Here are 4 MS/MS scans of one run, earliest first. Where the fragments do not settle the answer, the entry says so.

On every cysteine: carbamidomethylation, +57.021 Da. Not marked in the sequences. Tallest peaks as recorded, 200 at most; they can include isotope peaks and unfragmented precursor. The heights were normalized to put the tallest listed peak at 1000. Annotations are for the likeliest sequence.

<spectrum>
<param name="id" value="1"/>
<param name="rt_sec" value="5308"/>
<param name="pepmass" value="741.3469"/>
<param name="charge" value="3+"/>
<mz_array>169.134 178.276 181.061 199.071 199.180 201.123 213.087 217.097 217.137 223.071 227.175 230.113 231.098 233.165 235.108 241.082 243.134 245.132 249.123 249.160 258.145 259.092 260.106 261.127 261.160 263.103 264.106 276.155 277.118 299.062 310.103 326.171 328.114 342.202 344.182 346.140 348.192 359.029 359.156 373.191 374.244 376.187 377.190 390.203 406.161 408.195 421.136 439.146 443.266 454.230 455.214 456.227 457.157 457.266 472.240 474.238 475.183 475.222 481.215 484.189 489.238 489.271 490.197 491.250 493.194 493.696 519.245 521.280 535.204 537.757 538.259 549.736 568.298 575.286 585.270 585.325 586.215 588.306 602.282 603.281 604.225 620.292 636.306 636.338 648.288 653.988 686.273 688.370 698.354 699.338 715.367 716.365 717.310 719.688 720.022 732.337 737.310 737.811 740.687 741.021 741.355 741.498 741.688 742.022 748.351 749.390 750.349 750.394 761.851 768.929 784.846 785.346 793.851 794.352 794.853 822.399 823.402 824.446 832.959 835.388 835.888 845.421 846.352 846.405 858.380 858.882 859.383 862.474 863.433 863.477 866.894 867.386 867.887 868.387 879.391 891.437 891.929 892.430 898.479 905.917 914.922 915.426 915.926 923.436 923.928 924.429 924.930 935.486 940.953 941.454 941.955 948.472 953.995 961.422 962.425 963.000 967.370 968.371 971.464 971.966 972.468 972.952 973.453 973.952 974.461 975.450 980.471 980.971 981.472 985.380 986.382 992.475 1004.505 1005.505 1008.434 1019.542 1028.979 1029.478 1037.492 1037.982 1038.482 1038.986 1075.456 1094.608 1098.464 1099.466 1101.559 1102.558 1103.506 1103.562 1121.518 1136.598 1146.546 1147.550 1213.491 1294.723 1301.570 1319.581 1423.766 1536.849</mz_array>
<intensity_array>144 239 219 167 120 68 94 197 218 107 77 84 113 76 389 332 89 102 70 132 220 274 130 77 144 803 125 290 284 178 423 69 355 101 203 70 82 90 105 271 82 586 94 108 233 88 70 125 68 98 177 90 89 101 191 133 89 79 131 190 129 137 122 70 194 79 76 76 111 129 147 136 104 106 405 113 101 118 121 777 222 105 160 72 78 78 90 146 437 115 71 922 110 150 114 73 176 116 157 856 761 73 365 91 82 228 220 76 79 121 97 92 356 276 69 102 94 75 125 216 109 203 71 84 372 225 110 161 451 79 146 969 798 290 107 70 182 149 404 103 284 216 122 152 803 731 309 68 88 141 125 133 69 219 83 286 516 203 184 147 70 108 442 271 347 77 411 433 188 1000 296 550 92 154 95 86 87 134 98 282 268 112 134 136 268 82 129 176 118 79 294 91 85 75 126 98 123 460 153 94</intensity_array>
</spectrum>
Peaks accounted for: 985.38 (y8) | 867.39 (y14²⁺) | 263.10 (b2) | 923.93 (y15²⁺) | 867.89 (y14²⁺+i) | 924.43 (y15²⁺+i) | 376.19 (b3) | 967.37 (y8-H2O) | 980.97 (y16²⁺+i) | 980.47 (y16²⁺) | 235.11 (a2) | 858.38 (y14-H2O²⁺) | 793.85 (y13²⁺) | 924.93 (y15²⁺+2i) | 986.38 (y8+i) | 276.16 (y2) | 868.39 (y14²⁺+2i) | 914.92 (y15-H2O²⁺) | 1037.98 (y17²⁺) | 794.35 (y13²⁺+i) | 1098.46 (y9) | 1038.48 (y17²⁺+i) | 858.88 (y14-H2O²⁺+i) | 258.15 (y2-H2O) | 915.43 (y15-H2O²⁺+i) | 835.39 (y14-CH4SO²⁺) | 968.37 (y8-H2O+i) | 493.19 (y8²⁺) | 484.19 (y8-H2O²⁺) | 981.47 (y16²⁺+2i) | 971.46 (y16-H2O²⁺) | 891.93 (y15-CH4SO²⁺) | 737.31 (y12²⁺) | 892.43 (y15-CH4SO²⁺+i) | 971.97 (y16-H2O²⁺+i) | 489.27 (b4) | 549.74 (y9²⁺) | 1029.48 (y17-H2O²⁺+i) | 948.47 (y16-CH4SO²⁺) | 489.24 (int LM(ox)LD) | 1213.49 (y10) | 264.11 (b2+i) | 915.93 (y15-H2O²⁺+2i) | 737.81 (y12²⁺+i) | 1038.99 (y17²⁺+2i) | 859.38 (y14-H2O²⁺+2i) | 835.89 (y14-CH4SO²⁺+i) | 342.20 (int DIL) | 784.85 (y13-H2O²⁺) | 377.19 (b3+i) | 785.35 (y13-H2O²⁺+i) | 408.20 (int FLM(ox)) | 1028.98 (y17-H2O²⁺) | 348.19 (a3) | 1099.47 (y9+i) | 374.24 (int ILF) | 761.85 (y13-CH4SO²⁺) | 493.70 (y8²⁺+i) | 521.28 (int LFLM(ox)) | 636.34 (b5) | 972.47 (y16-H2O²⁺+2i) | 326.17 (int DIP) | 794.85 (y13²⁺+2i)
Assignment: FDILFLM(ox)LDIPSRDDDEK with an aluminium ion in place of three protons (+23.958 Da); the site is not settled
Conf.: 90%

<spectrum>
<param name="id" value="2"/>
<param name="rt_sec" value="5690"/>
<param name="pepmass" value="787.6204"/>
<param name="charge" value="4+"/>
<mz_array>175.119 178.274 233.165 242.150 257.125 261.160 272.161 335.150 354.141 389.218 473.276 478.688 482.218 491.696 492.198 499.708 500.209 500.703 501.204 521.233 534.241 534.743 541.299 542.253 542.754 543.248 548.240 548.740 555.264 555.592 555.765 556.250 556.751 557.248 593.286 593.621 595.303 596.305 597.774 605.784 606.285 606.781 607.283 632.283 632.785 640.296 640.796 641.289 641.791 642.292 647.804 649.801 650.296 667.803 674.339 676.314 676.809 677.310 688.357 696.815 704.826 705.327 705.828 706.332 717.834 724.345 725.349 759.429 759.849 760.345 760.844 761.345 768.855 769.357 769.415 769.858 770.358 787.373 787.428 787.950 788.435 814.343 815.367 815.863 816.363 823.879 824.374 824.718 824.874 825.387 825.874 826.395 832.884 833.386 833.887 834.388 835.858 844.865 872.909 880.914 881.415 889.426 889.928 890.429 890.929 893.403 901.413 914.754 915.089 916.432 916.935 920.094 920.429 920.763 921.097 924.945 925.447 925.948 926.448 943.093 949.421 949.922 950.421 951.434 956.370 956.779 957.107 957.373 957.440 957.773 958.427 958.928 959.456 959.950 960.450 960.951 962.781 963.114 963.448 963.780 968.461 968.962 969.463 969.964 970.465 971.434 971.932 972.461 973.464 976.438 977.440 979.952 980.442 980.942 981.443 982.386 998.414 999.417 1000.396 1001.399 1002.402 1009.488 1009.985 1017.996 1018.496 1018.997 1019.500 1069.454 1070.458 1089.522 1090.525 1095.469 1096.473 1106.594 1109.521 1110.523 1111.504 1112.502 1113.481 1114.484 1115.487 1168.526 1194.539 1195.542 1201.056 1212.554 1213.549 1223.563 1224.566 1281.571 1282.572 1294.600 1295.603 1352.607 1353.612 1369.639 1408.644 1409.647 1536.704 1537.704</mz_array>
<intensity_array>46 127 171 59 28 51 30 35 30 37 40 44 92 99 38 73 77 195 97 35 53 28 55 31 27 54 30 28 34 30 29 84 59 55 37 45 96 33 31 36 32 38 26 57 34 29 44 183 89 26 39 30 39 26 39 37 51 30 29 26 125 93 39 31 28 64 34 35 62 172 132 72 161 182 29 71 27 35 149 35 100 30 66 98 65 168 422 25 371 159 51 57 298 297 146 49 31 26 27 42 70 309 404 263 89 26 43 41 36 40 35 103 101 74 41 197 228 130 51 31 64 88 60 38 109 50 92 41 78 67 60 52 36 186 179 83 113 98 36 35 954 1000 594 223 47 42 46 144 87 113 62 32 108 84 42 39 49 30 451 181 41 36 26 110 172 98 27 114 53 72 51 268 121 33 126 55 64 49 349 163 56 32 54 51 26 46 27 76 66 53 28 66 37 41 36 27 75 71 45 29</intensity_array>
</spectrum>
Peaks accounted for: 968.96 (y16²⁺+i) | 968.46 (y16²⁺) | 969.46 (y16²⁺+2i) | 1000.40 (b9) | 824.37 (y13-NH3²⁺) | 889.93 (y14²⁺+i) | 824.87 (y13-NH3²⁺+i) | 1113.48 (b10) | 889.43 (y14²⁺) | 832.88 (y13²⁺) | 833.39 (y13²⁺+i) | 1095.47 (b10-H2O) | 890.43 (y14²⁺+2i) | 925.45 (y15²⁺+i) | 969.96 (y16²⁺+3i) | 924.95 (y15²⁺) | 959.95 (y16-NH3²⁺) | 769.36 (y12²⁺+i) | 1001.40 (b9+i) | 960.45 (y16-NH3²⁺+i) | 760.35 (y12-NH3²⁺) | 1018.50 (y17²⁺+i) | 233.17 (a2) | 823.88 (y13-H2O²⁺) | 1114.48 (b10+i) | 768.86 (y12²⁺) | 833.89 (y13²⁺+2i) | 972.46 (y7) | 760.84 (y12-NH3²⁺+i) | 925.95 (y15²⁺+2i) | 1109.52 (y8) | 704.83 (y11²⁺) | 1096.47 (b10-H2O+i) | 1018.00 (y17²⁺) | 1019.00 (y17²⁺+2i) | 595.30 (y4) | 705.33 (y11²⁺+i) | 482.22 (y3) | 890.93 (y14²⁺+3i) | 973.46 (y7+i) | 960.95 (y16-NH3²⁺+2i) | 1223.56 (y9) | 1408.64 (y11) | 761.35 (y12-NH3²⁺+2i) | 1409.65 (y11+i) | 769.86 (y12²⁺+2i) | 881.42 (y14-NH3²⁺+i) | 1224.57 (y9+i) | 1294.60 (y10) | 724.35 (y5) | 759.85 (y12-H2O²⁺) | 242.15 (int LQ) | 1115.49 (b10+2i) | 1110.52 (y8+i) | 1194.54 (b11-H2O) | 1281.57 (b12-H2O) | 1195.54 (b11-H2O+i) | 926.45 (y15²⁺+3i) | 261.16 (b2) | 834.39 (y13²⁺+3i) | 175.12 (y1) | 1212.55 (b11) | 1536.70 (y12) | 593.62 (y14³⁺+i) | 901.41 (y23³⁺) | 880.91 (y14-NH3²⁺) | 1002.40 (b9+2i) | 1352.61 (b13-H2O) | 916.43 (y15-NH3²⁺) | 705.83 (y11²⁺+2i) | 982.39 (b9-H2O) | 647.80 (y10²⁺) | 593.29 (y14³⁺) | 389.22 (b3) | 1295.60 (y10+i) | 1353.61 (b13-H2O+i) | 1009.49 (y17-NH3²⁺) | 959.46 (y16-H2O²⁺) | 335.15 (y2) | 916.94 (y15-NH3²⁺+i) | 555.26 (y8²⁺) | 725.35 (y5+i) | 596.31 (y4+i) | 706.33 (y11²⁺+3i) | 272.16 (int SAI) | 1537.70 (y12+i) | 555.77 (y8²⁺+i) | 257.13 (int QQ) | 1282.57 (b12-H2O+i) | 1213.55 (b11+i) | 1019.50 (y17²⁺+3i) | 770.36 (y12²⁺+3i) | 1009.99 (y17-NH3²⁺+i)
Assignment: FLQGTQADDLVSAIQQNANHFTELFCR, carrying an aluminium ion in place of three protons (+23.958 Da) at an undetermined site
Conf.: 90%

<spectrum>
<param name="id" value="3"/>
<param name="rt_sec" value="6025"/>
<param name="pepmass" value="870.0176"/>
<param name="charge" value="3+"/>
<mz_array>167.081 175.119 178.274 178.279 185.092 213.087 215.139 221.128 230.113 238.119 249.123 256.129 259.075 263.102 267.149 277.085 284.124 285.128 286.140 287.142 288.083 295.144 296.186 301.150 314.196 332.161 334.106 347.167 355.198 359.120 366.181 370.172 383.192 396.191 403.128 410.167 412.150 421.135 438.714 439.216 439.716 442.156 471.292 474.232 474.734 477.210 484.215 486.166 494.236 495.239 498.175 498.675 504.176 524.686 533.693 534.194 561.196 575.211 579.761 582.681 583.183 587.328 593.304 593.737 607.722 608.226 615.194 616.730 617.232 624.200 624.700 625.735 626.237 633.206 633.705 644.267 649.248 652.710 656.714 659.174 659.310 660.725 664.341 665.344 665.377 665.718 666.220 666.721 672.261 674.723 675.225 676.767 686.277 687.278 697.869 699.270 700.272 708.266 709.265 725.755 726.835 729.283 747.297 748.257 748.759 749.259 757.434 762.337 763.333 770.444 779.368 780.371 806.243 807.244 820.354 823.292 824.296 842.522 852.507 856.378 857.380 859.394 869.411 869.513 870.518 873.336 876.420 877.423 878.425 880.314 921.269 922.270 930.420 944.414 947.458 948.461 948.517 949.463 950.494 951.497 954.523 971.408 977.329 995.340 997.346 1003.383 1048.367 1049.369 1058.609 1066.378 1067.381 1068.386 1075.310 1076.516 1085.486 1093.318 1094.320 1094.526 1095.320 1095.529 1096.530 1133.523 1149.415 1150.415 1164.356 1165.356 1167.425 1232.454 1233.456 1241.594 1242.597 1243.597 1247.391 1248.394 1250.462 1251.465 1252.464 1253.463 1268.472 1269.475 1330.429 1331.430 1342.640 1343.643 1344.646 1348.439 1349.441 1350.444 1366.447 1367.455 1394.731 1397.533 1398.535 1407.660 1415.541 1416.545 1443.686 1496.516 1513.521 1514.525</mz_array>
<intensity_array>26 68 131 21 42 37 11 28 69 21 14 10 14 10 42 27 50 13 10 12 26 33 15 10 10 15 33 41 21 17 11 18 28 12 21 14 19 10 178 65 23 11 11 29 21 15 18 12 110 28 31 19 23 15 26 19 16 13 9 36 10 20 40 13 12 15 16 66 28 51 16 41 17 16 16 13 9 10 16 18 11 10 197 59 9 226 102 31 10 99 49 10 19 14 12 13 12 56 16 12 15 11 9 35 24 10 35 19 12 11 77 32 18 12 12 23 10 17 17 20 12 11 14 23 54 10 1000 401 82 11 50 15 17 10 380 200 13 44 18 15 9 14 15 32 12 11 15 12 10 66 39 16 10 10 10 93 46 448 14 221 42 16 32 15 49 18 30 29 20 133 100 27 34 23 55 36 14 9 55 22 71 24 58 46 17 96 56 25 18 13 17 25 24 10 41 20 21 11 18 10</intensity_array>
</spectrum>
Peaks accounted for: 876.42 (y8) | 1094.53 (y10) | 877.42 (y8+i) | 947.46 (y9) | 1095.53 (y10+i) | 948.46 (y9+i) | 664.34 (y6) | 438.71 (y8²⁺) | 1241.59 (y11) | 494.24 (y4) | 1242.60 (y11+i) | 1348.44 (b13-H2O) | 1093.32 (b10) | 878.43 (y8+2i) | 779.37 (y7) | 175.12 (y1) | 1066.38 (b11-H3PO4) | 439.22 (y8²⁺+i) | 665.34 (y6+i) | 1342.64 (y12) | 1349.44 (b13-H2O+i) | 708.27 (b7-H3PO4) | 1268.47 (b13-H3PO4) | 284.12 (int APD) | 921.27 (b8) | 1164.36 (b11) | 1094.32 (b10+i) | 1343.64 (y12+i) | 949.46 (y9+2i) | 267.15 (int FF-CO) | 1096.53 (y10+2i) | 1415.54 (b14-H3PO4) | 347.17 (y3) | 593.30 (y5) | 1067.38 (b11-H3PO4+i) | 213.09 (b2-CH4SO) | 1247.39 (b12-H2O) | 295.14 (int FF) | 334.11 (b3) | 995.34 (b10-H3PO4) | 780.37 (y7+i) | 1167.43 (b12-H3PO4) | 474.23 (y9²⁺) | 221.13 (int TF-CO) | 495.24 (y4+i) | 383.19 (int PDAV) | 1243.60 (y11+2i) | 277.09 (b2) | 288.08 (int DGD) | 1350.44 (b13-H2O+2i) | 504.18 (b5-H3PO4) | 1248.39 (b12-H2O+i) | 439.72 (y8²⁺+2i) | 823.29 (b8-H3PO4) | 1269.48 (b13-H3PO4+i) | 403.13 (b4-H3PO4) | 474.73 (y9²⁺+i) | 1443.69 (y13) | 1416.55 (b14-H3PO4+i) | 762.34 (y7-NH3) | 659.17 (b6) | 1165.36 (b11+i) | 1366.45 (b13) | 1513.52 (b14) | 806.24 (b7) | 359.12 (int DGDA) | 1344.65 (y12+2i) | 709.27 (b7-H3PO4+i) | 561.20 (b6-H3PO4) | 1068.39 (b11-H3PO4+2i) | 922.27 (b8+i) | 477.21 (y4-NH3) | 1095.32 (b10+2i) | 249.12 (int TF) | 259.08 (b2-H2O) | 285.13 (int APD+i) | 1367.46 (b13+i) | 396.19 (int TFF) | 763.33 (y7-NH3+i) | 807.24 (b7+i) | 859.39 (y8-NH3) | 366.18 (int FFA) | 880.31 (b9-H3PO4) | 824.30 (b8-H3PO4+i) | 1075.31 (b10-H2O) | 1514.53 (b14+i) | 263.10 (int FD) | 286.14 (int DAV) | 1076.52 (y10-H2O)
Assignment: M(ox)EGS(ph)TGFDGDATTFFAPDAVFGDR as its M+1 isotope
Conf.: 80%
Competing matches: M(ox)EGST(ph)GFDGDATTFFAPDAVFGDR as its M+1 isotope (confidence 20%)
Too few site-determining ions to place the modification firmly.

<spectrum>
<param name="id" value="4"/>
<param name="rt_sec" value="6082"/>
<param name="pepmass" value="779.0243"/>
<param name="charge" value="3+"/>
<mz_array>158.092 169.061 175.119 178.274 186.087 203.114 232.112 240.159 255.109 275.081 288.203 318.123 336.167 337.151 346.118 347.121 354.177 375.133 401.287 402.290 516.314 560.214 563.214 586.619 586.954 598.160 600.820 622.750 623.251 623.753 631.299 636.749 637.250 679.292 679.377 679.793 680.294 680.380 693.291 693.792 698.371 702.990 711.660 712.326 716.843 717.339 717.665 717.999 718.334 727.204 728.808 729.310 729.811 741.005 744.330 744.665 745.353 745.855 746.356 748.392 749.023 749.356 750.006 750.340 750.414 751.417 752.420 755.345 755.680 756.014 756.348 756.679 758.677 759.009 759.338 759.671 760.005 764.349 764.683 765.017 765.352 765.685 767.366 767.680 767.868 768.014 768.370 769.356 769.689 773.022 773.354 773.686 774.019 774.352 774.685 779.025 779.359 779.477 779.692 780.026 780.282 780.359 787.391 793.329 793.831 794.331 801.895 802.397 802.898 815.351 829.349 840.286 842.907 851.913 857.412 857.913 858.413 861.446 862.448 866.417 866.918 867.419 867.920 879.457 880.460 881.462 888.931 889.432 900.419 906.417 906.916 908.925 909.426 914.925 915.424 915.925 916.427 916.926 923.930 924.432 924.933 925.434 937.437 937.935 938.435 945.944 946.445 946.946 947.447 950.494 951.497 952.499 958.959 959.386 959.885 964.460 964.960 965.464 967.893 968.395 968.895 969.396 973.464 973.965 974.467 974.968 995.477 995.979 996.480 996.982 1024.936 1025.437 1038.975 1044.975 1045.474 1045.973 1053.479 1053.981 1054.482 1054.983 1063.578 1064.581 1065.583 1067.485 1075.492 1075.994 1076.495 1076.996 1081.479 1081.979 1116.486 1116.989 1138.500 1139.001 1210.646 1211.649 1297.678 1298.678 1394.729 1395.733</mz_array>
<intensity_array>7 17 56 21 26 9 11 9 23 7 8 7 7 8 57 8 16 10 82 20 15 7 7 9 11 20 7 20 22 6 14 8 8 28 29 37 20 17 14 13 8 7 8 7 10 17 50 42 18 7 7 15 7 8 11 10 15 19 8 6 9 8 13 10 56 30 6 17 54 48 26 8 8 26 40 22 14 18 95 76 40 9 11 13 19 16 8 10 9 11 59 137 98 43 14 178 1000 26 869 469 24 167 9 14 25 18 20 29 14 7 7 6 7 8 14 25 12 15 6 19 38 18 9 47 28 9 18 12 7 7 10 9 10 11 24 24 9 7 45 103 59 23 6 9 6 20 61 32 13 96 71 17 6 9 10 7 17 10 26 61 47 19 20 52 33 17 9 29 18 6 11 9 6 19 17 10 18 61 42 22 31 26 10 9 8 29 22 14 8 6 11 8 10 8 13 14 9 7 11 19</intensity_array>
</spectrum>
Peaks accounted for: 779.03 (precursor³⁺) | 773.69 (precursor-NH3³⁺+i) | 774.02 (precursor-NH3³⁺+2i) | 950.49 (y8) | 401.29 (y3) | 951.50 (y8+i) | 773.35 (precursor-NH3³⁺) | 346.12 (b3) | 175.12 (y1) | 750.41 (y6) | 879.46 (y7) | 774.35 (precursor-NH3³⁺+3i) | 1063.58 (y9) | 751.42 (y6+i) | 679.38 (y5) | 880.46 (y7+i) | 186.09 (b2) | 1064.58 (y9+i) | 402.29 (y3+i) | 945.94 (y16²⁺) | 1395.73 (y12+i) | 755.35 (y19³⁺) | 952.50 (y8+2i) | 680.38 (y5+i) | 169.06 (b2-NH3) | 861.45 (y7-H2O) | 516.31 (y4) | 1211.65 (y10+i) | 1210.65 (y10) | 1394.73 (y12) | 773.02 (precursor-H2O³⁺) | 375.13 (int CVD) | 1065.58 (y9+2i) | 937.94 (y16-NH3²⁺+i) | 995.48 (y17²⁺) | 1297.68 (y11) | 881.46 (y7+2i) | 347.12 (b3+i) | 1075.49 (y18²⁺) | 288.20 (y2) | 727.20 (b6) | 1298.68 (y11+i) | 318.12 (a3) | 158.09 (a2) | 560.21 (b5) | 937.44 (y16-NH3²⁺) | 752.42 (y6+2i) | 748.39 (y13²⁺) | 938.44 (y16-NH3²⁺+2i) | 862.45 (y7-H2O+i) | 840.29 (b7)
Assignment: ANCVDEITPSFIAEAYDLLR with a calcium ion in place of two protons (+37.947 Da); the site is not settled
Conf.: 90%

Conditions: The sample is from Saccharomyces cerevisiae. Experimental condition: run type: fraction series; material: purified MCM2-7 double hexamer-Sld3/Sld7 protein complex; treatment: BS3 crosslinking; dose: 5 mM BS3; extract: tryptic peptides, size exclusion enriched crosslinked peptides; fraction: SEC fraction 8. The digesting enzyme was trypsin. Instrument for these spectra: Orbitrap Fusion Lumos.